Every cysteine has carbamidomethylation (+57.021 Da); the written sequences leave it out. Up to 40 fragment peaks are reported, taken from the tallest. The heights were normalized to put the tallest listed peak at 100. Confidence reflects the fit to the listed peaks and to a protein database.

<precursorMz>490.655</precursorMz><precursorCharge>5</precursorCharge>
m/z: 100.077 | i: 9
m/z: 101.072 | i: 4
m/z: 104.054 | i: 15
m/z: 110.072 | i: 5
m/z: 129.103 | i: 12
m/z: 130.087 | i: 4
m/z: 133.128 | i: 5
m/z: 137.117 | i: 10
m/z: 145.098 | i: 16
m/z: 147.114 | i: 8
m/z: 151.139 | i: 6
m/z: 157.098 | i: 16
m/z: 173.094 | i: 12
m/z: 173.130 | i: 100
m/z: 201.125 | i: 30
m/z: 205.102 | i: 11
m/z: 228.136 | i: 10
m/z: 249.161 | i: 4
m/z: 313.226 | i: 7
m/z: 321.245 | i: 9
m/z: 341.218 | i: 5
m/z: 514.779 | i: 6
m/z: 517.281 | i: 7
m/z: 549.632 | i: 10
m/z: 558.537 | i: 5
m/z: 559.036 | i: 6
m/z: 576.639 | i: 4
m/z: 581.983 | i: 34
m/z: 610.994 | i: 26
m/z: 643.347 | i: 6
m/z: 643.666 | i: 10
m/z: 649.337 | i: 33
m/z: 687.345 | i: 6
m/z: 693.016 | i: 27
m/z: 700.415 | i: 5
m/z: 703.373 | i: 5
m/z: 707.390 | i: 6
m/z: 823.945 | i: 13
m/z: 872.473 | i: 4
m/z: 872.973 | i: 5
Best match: SLATMDSPPHQKQPQRGEVSQK [90%]
PTMs: none
Protein match: Mediator of DNA damage checkpoint protein 1 (MDC1, Q14676)
Location: 1814-1835
Protein's organism: Homo sapiens
Measured neutral mass: 2448.239 Da
Peak assignments:
101.07,imm Q
104.05,imm M
110.07,imm H
129.10,y1-H2O
130.09,y1-NH3
147.11,y1
173.09,y3-NH3++
173.13,a2
201.13,b2
514.78,y9++
517.28,y13+++
549.63,y14+++
581.98,y15+++
610.99,y16+++
649.34,y17+++
693.02,y18+++
823.95,y14++
872.47,y15++
872.97,y15++ iso1

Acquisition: The sample material stems from Homo sapiens. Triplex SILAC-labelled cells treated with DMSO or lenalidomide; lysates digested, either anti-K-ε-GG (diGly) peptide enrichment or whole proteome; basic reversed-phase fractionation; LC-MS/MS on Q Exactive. Sample details: extract: whole proteome; method: triplex SILAC (light/medium/heavy), basic reversed-phase fractionation, Q Exactive; silac mix: light DMSO, medium lenalidomide 1 uM, heavy lenalidomide 10 uM; fraction: 17. The digestion used trypsin. Fragmented by HCD.